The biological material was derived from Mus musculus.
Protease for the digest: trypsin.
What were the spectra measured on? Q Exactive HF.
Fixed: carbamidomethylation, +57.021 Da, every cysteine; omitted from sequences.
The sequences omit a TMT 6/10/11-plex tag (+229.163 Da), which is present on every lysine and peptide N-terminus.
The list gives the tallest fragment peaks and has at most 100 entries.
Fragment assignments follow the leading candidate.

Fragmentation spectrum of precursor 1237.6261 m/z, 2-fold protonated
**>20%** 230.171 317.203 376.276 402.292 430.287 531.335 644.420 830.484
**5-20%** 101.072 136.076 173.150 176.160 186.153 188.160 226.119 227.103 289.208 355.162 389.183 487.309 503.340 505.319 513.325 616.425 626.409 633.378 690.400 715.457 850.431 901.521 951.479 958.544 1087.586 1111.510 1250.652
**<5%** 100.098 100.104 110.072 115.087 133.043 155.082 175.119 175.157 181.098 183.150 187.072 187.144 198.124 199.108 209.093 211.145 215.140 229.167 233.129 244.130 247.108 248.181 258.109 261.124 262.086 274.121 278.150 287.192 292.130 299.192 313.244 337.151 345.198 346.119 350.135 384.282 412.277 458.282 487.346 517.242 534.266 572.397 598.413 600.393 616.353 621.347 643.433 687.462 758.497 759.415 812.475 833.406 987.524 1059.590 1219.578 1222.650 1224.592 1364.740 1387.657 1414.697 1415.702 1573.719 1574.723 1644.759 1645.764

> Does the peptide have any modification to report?
The answer is no.

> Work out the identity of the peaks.
376.276 = y1, 505.319 = y2, 633.378 = y3, 690.400 = y4, 850.431 = y5, 951.479 = y6, 1111.510 = y7, 1224.592 = y8, 1387.657 = y9, 1573.719 = y11, 1644.759 = y12, 317.203 = b1, 430.287 = b2, 531.335 = b3, 644.420 = b4, 715.457 = b5, 830.484 = b6, 901.521 = b7, 958.544 = b8, 1087.586 = b9, 1250.652 = b10, 487.309 = y2-H2O, 616.353 = y3-NH3, 833.406 = y5-NH3, 412.277 = b2-H2O, 513.325 = b3-H2O, 626.409 = b4-H2O, 812.475 = b6-H2O, 289.208 = a1, 402.292 = a2, 503.340 = a3, 616.425 = a4, 687.462 = a5, 1059.590 = a9, 1222.650 = a10, 187.072 = AD internal, 187.144 = LT-CO internal, 215.140 = LT internal, 258.109 = QE internal, 262.086 = CT internal, 274.121 = LC internal, 346.119 = CGQ internal, 350.135 = GEY internal, 101.072 = immonium Q, 133.043 = immonium C(cam), 136.076 = immonium Y, 230.171 = intact tag, 1574.723 = y11 M+1, 1645.764 = y12 M+1

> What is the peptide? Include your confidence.
SLTIADAGEYLCTCGQEK (high, 99%)

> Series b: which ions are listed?
b1, b2, b3, b4, b5, b6, b7, b8, b9 and b10.